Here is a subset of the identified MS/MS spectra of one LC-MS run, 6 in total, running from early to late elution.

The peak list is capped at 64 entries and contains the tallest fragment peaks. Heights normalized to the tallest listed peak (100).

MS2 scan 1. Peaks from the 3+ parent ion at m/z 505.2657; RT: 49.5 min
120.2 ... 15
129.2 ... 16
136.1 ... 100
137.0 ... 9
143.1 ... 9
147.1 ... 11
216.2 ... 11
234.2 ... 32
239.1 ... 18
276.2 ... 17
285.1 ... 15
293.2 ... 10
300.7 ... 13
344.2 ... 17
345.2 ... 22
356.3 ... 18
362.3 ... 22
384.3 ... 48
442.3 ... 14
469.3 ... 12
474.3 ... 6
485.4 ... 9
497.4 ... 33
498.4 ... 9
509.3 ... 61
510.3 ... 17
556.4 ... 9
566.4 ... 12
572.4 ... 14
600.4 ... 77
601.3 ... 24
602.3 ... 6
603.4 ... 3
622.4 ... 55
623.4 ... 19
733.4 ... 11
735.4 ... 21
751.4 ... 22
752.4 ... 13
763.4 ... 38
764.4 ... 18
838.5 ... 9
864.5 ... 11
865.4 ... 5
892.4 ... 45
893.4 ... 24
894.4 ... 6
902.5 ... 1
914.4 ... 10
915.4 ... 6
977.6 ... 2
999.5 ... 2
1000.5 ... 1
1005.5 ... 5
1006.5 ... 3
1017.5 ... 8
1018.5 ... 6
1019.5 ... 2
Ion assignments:
| m/z | ion |
|---|---|
| 147.1 | y1 +K |
| 234.2 | y2 +S |
| 362.3 | y3 +Q |
| 509.3 | y4 +F |
| 622.4 | y5 +L |
| 751.4 | y6 +E |
| 914.4 | y7 +Y |
| 1017.5 | y8 +C |
| 285.1 | b2 +RQ |
| 143.1 | b2++ |
| 384.3 | b3 +V |
| 497.4 | b4 +L |
| 600.4 | b5 +C |
| 300.7 | b5++ |
| 763.4 | b6 +Y |
| 892.4 | b7 +E |
| 1005.5 | b8 +L |
| 216.2 | y2-H2O |
| 344.2 | y3-H2O |
| 345.2 | y3-NH3 |
| 733.4 | y6-H2O |
| 356.3 | a3 |
| 469.3 | a4 |
| 572.4 | a5 |
| 129.2 | a1 or y1-H2O |
| 120.2 | imm F |
| 136.1 | imm Y |
| 498.4 | b4 iso1 |
| 510.3 | y4 iso1 |
| 601.3 | b5 iso1 |
| 623.4 | y5 iso1 |
| 752.4 | y6 iso1 |
| 764.4 | b6 iso1 |
| 893.4 | b7 iso1 |
| 915.4 | y7 iso1 |
| 1006.5 | b8 iso1 |
| 1018.5 | y8 iso1 |
Candidate: RQVLCYELFQSK (90%)
Organism: Homo sapiens; Observed mass: 1512.775 Da

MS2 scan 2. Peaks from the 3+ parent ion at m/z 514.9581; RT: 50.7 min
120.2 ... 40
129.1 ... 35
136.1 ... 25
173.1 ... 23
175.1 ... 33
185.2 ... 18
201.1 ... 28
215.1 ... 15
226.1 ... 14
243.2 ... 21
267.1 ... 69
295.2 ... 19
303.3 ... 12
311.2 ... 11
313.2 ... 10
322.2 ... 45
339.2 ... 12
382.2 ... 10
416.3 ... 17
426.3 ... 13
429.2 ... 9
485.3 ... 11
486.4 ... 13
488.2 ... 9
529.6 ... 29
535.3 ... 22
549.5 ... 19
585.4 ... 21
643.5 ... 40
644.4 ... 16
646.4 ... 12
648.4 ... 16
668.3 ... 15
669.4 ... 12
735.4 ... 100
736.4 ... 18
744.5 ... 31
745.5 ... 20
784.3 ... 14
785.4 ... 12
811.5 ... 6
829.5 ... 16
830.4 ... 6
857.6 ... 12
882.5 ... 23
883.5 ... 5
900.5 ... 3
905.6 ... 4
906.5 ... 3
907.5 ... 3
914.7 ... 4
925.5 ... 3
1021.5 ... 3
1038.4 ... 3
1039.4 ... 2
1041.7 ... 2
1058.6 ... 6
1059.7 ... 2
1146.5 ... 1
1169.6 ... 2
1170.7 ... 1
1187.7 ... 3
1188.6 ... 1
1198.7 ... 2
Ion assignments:
| m/z | ion |
|---|---|
| 175.1 | y1 +R |
| 303.3 | y2 +K |
| 416.3 | y3 +I |
| 529.6 | y4 +L |
| 643.5 | y5 +N |
| 322.2 | y5++ |
| 744.5 | y6 +T |
| 857.6 | y7 +L |
| 429.2 | y7++ |
| 486.4 | y8++ +N |
| 1058.6 | y9 +S |
| 1187.7 | y10 +E |
| 243.2 | b2 +QN |
| 485.3 | b4 +LE |
| 900.5 | b8 |
| 1041.7 | y9-NH3 |
| 585.4 | y10-H2O++ |
| 226.1 | b2-NH3 |
| 339.2 | b3-NH3 |
| 668.3 | b6-H2O |
| 882.5 | b8-H2O |
| 215.1 | a2 |
| 644.4 | y5 iso1 |
| 883.5 | b8-H2O iso1 |
| 1059.7 | y9 iso1 |
| 1188.6 | y10 iso1 |
Candidate: QNLESNLTNLIKR (99%)
Elemental formula: C65H115N21O22; Monoisotopic mass: 1541.8526 Da; Error: -0.1 ppm; Backbone bonds with an ion: 11 of 12; Organism: Homo sapiens; Observed mass: 1541.852 Da; Order taken from the database: Q1-N2

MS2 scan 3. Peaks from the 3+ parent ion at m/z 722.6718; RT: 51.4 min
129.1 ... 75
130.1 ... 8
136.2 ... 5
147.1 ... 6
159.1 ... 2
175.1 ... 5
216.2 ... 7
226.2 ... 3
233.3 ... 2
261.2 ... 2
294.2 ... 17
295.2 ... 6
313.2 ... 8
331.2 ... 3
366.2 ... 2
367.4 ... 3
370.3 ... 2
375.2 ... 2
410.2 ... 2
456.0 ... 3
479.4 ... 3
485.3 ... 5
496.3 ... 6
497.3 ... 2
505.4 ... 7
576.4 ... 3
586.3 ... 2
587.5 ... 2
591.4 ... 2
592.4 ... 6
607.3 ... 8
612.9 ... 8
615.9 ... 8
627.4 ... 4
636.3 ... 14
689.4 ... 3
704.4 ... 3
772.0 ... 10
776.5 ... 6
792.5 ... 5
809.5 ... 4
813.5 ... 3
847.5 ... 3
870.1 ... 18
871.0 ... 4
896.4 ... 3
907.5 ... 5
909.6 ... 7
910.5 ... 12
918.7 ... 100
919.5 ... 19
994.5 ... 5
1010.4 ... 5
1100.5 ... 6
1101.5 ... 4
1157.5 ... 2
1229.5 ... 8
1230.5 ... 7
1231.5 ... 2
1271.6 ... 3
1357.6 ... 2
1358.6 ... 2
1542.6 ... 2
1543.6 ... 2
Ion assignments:
| m/z | ion |
|---|---|
| 147.1 | y1 +K |
| 294.2 | y2 +F |
| 496.3 | y4 +SD |
| 627.4 | y5 +M |
| 813.5 | y6 +W |
| 910.5 | y7 +P |
| 1100.5 | y9 +CS |
| 1229.5 | y10 +E |
| 1357.6 | y11 +K |
| 870.1 | y15++ |
| 918.7 | y16++ +P |
| 612.9 | y16+++ |
| 331.2 | b3 +DSK |
| 809.5 | b8 |
| 1010.4 | b18++ |
| 129.1 | y1-H2O |
| 313.2 | b3-H2O |
| 410.2 | b4-H2O |
| 792.5 | b8-NH3 |
| 576.4 | b11-H2O++ |
| 175.1 | a2 |
| 159.1 | imm W |
| 1101.5 | y9 iso1 |
| 1230.5 | y10 iso1 |
| 1358.6 | y11 iso1 |
Candidate: DSKPPGNLKECSPWMSDFK (90%)
Organism: Homo sapiens; Observed mass: 2164.994 Da

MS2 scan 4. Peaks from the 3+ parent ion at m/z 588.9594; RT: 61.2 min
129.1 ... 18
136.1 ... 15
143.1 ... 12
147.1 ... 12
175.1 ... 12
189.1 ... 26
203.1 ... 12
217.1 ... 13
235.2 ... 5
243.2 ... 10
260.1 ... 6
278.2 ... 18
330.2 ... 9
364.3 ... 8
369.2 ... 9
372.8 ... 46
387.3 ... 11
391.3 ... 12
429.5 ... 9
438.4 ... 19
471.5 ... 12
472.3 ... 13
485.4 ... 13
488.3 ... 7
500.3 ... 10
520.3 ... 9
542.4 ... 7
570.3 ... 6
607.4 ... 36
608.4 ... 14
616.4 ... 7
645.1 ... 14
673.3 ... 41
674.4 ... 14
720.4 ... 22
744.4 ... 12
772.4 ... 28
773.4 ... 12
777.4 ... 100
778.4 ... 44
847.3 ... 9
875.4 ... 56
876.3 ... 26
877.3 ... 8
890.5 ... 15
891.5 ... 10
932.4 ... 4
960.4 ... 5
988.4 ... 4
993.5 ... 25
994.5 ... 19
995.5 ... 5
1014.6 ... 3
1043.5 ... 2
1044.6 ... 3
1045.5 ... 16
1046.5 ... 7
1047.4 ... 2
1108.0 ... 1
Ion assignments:
| m/z | ion |
|---|---|
| 147.1 | y1 +K |
| 278.2 | y2 +M |
| 391.3 | y3 +I |
| 520.3 | y4 +E |
| 607.4 | y5 +S |
| 720.4 | y6 +L |
| 777.4 | y7 +G |
| 890.5 | y8 +I |
| 993.5 | y9 +C |
| 203.1 | b2 +SD |
| 488.3 | b4 +ER |
| 616.4 | b5 +Q |
| 673.3 | b6 +G |
| 772.4 | b7 +V |
| 875.4 | b8 +C |
| 438.4 | b8++ |
| 988.4 | b9 +I |
| 1045.5 | b10 +G |
| 129.1 | y1-H2O |
| 260.1 | y2-H2O |
| 175.1 | a2 |
| 960.4 | a9 |
| 744.4 | b14++ or a7 |
| 608.4 | y5 iso1 |
| 674.4 | b6 iso1 |
| 773.4 | b7 iso1 |
| 778.4 | y7 iso1 |
| 876.3 | b8 iso1 |
| 891.5 | y8 iso1 |
| 994.5 | y9 iso1 |
| 1046.5 | b10 iso1 |
Candidate: SDERQGVCIGLSEIMK (90%)
Organism: Homo sapiens; Observed mass: 1763.856 Da

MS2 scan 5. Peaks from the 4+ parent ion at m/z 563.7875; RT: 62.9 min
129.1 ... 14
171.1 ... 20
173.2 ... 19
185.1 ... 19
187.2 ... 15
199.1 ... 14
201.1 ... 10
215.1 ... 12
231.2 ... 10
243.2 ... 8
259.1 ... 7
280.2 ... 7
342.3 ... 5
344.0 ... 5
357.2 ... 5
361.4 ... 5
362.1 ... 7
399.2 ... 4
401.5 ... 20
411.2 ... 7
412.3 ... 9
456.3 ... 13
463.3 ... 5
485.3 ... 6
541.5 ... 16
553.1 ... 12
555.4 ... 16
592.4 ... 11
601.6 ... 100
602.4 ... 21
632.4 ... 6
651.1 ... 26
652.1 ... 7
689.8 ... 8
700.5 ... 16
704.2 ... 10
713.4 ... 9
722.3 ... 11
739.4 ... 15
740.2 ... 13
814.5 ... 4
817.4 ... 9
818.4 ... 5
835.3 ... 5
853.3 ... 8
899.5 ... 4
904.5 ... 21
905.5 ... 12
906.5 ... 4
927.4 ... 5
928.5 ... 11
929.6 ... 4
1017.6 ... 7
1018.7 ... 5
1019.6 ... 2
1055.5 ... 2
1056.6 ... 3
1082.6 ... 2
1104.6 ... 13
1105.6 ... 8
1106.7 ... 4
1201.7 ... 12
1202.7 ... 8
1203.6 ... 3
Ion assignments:
| m/z | ion |
|---|---|
| 412.3 | y3 +HKK |
| 817.4 | y6 +YEL |
| 904.5 | y7 +S |
| 1017.6 | y8 +I |
| 1104.6 | y9 +S |
| 1201.7 | y10 +P |
| 601.6 | y10++ |
| 401.5 | y10+++ |
| 651.1 | y11++ +V |
| 700.5 | y12++ +V |
| 853.3 | b8 |
| 129.1 | y1-H2O |
| 592.4 | y10-H2O++ |
| 259.1 | b2-H2O |
| 362.1 | b3-H2O |
| 722.3 | b7-H2O |
| 835.3 | b8-H2O |
| 553.1 | y9++ or y15+++ |
| 818.4 | y6 iso1 |
| 905.5 | y7 iso1 |
| 1018.7 | y8 iso1 |
| 1105.6 | y9 iso1 |
| 1202.7 | y10 iso1 |
Candidate: EFCTDSGLVVPSISYELHKK (90%)
Organism: Homo sapiens; Observed mass: 2251.121 Da

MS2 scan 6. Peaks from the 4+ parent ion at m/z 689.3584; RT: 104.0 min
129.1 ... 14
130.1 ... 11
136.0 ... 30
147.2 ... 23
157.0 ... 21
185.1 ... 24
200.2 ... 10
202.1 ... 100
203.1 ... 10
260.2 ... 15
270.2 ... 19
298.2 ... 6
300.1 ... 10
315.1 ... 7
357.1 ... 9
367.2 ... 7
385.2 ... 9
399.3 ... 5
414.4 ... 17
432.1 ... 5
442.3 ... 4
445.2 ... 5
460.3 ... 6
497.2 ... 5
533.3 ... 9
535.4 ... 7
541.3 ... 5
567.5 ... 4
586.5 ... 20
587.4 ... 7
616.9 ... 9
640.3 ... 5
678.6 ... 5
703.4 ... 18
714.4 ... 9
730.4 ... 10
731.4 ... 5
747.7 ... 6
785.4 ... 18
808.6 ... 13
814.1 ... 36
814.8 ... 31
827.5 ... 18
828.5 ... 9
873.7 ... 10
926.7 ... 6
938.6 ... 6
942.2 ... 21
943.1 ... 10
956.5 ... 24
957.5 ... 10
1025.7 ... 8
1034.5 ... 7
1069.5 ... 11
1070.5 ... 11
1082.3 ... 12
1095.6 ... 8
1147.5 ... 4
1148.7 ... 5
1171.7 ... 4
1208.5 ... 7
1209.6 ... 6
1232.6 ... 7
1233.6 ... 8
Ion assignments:
| m/z | ion |
|---|---|
| 147.2 | y1 +K |
| 260.2 | y2 +L |
| 460.3 | y4 +SI |
| 827.5 | y7 +HTE |
| 414.4 | y7++ |
| 956.5 | y8 +E |
| 1069.5 | y9 +L |
| 535.4 | y9++ |
| 1232.6 | y10 +Y |
| 616.9 | y10++ |
| 873.7 | y15++ |
| 942.2 | y16++ +H |
| 785.4 | y20+++ |
| 814.1 | y21+++ +S |
| 202.1 | b2 +SN |
| 315.1 | b3 +I |
| 129.1 | y1-H2O |
| 442.3 | y4-H2O |
| 938.6 | y8-H2O |
| 185.1 | b2-NH3 |
| 298.2 | b3-NH3 |
| 385.2 | b4-NH3 |
| 136.0 | imm Y |
| 828.5 | y7 iso1 |
| 957.5 | y8 iso1 |
Candidate: SNISNDQLHALLCIYLEHTESILK (90%)
Organism: Homo sapiens; Observed mass: 2753.404 Da

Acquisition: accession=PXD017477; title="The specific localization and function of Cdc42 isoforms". The sample was sourced from Homo sapiens. The sample: strain: HEK; material: cell lysate; extract: GFP-Trap immunoprecipitation, on-bead trypsin/LysC digest; time: 2 days after transfection. Enzyme used for proteolysis: trypsin. Fragmentation: HCD; instrument: Orbitrap Fusion. Fragment m/z values are accurate only to about 0.5.